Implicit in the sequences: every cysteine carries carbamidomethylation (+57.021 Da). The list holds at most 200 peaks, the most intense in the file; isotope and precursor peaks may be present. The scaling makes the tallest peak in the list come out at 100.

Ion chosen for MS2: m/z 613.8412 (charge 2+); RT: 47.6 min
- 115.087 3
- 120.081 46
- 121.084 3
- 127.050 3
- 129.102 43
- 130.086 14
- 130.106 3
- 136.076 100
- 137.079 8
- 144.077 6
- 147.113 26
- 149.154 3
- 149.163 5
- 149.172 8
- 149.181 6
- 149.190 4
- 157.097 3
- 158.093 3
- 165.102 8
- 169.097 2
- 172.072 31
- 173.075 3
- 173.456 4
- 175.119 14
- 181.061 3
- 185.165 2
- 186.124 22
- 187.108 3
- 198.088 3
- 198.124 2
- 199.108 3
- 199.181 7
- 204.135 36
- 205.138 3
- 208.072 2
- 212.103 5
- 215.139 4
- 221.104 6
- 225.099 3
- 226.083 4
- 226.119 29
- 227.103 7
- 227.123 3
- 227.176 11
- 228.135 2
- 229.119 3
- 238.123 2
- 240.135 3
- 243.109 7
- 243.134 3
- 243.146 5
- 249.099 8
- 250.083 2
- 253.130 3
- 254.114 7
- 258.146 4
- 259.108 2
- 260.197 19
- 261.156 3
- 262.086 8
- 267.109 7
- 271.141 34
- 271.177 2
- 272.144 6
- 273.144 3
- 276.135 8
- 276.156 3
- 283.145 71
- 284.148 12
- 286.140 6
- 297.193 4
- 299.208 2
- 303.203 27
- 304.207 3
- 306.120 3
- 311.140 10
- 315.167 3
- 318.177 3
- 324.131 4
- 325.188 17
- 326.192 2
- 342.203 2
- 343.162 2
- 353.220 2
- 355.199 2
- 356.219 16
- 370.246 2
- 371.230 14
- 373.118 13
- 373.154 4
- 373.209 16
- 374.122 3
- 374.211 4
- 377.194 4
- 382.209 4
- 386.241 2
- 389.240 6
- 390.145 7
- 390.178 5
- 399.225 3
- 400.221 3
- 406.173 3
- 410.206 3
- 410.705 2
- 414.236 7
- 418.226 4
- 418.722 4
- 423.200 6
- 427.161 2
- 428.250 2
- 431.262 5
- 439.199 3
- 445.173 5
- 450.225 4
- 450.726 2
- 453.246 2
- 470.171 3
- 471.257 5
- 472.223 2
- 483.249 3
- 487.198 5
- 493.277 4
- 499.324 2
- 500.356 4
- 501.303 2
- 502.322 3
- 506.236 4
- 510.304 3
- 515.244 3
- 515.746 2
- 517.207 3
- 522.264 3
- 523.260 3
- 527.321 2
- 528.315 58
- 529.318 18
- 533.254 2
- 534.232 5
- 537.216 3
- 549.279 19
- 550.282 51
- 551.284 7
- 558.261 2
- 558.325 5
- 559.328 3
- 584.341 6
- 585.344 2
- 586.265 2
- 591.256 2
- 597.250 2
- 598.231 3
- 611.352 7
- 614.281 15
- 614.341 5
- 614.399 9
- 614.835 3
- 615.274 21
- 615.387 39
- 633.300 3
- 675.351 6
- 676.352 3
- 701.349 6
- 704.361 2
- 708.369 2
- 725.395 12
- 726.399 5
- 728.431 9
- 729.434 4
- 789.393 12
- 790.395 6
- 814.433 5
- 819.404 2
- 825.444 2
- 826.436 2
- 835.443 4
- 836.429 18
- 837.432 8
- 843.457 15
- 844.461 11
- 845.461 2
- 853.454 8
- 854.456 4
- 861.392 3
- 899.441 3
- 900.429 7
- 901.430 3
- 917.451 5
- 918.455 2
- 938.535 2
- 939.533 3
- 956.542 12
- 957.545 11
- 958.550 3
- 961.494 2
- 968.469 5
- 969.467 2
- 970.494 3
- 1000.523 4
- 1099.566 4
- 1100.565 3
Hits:
  NGVLN[+0.9840]GIGKPEK, very strong
PTMs: deamidation on N5; Elemental formula: C53H91N15O18; Monoisotopic mass: 1225.6667 Da; Cleavages seen: 9 of 11; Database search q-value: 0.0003; Protein match: Putative mRNA interferase YoeB (HMPREF0397_0683, D5RBU8); Precursor neutral mass: 1225.668 Da
Peak identities: y1-H2O (129.102) | y1-NH3 (130.086) | y1-H2O isotope (130.106) | a2 (144.077) | y1 (147.113) | b2 (172.072) | b2 isotope (173.075) | internal GIG (228.135) | a3 (243.146) | b3-H2O (253.130) | b3-NH3 (254.114) | y2-H2O (258.146) | b3 (271.141) | b3 isotope (272.144) | y2 (276.156) | internal LN[+0.9840]G (286.140) | internal IGK (299.208) | internal N[+0.9840]GIG (343.162) | y3-H2O (355.199) | y3 (373.209) | y3 isotope (374.211) | internal LN[+0.9840]GI (399.225) | y4 (501.303) | y5 (558.325) | y5 isotope (559.328) | b8-H2O (708.369) | y7 (728.431) | y7 isotope (729.434) | y8-H2O (825.444) | y8-NH3 (826.436) | y8 (843.457) | y8 isotope (844.461) | y8 2nd isotope (845.461) | y9-H2O (938.535) | y9-H2O isotope (939.533) | y9 (956.542) | y9 isotope (957.545) | y9 2nd isotope (958.550)

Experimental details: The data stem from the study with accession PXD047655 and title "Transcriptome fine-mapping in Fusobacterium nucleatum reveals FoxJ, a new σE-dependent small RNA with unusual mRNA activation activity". The sample analysed here came from Fusobacterium nucleatum subsp. nucleatum ATCC 23726. The study maps transcript 5' and 3' ends in Fusobacterium nucleatum and characterises FoxJ, a sigma E-dependent small RNA. Proteomics compared cells overexpressing FoxJ from a plasmid with empty-plasmid controls, by analysis of an excised SDS gel band and by label-free total proteome analysis. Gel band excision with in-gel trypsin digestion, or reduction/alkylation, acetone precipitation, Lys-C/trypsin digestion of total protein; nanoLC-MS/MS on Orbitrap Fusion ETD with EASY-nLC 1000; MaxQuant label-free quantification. Conditions of this sample: strain: ATCC 23726; material: cells; genome: NZ_CP028109.1. Protease: trypsin. Instrument and fragmentation method: Orbitrap Fusion, HCD.